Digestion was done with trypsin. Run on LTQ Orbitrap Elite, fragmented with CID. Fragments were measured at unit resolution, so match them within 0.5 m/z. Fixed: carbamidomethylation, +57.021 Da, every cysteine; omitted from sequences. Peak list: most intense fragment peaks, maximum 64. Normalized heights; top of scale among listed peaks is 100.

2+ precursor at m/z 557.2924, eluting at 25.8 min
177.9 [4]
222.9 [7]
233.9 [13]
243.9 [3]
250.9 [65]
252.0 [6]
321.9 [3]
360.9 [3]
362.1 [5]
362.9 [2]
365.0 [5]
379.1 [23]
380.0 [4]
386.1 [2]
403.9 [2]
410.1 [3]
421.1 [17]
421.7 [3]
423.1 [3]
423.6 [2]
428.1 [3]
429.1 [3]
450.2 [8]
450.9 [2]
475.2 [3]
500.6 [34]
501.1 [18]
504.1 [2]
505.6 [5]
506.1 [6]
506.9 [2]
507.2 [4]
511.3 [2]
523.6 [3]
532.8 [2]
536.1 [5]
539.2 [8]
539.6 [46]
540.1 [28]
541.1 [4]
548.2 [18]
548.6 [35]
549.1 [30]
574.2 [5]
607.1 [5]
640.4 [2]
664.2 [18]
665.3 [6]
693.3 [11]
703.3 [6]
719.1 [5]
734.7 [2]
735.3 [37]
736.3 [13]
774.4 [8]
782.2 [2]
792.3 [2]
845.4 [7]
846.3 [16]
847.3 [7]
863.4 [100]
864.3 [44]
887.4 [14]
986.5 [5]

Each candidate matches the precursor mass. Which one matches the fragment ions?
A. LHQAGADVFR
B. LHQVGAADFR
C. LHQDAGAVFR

A; LHQAGADVFR. How many b and y ions does each candidate match? 14 for A, 7 for B and 10 for C.

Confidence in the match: secure, 99%
Fragment assignments: 421.1 y3+ | 536.1 y4+ | 664.2 y6+ | 735.3 y7+ | 863.4 y8+ | 500.6 y9++ | 250.9 b2+ | 379.1 b3+ | 450.2 b4+ | 693.3 b7+ | 792.3 b8+ | 845.4 y8-H2O+ | 846.3 y8-NH3+ | 362.1 b3-NH3+ | 774.4 b8-H2O+ | 548.6 precursor-H2O++ | 549.1 precursor-NH3++ | 380.0 b3+ isotope | 736.3 y7+ isotope | 847.3 y8-NH3+ isotope | 864.3 y8+ isotope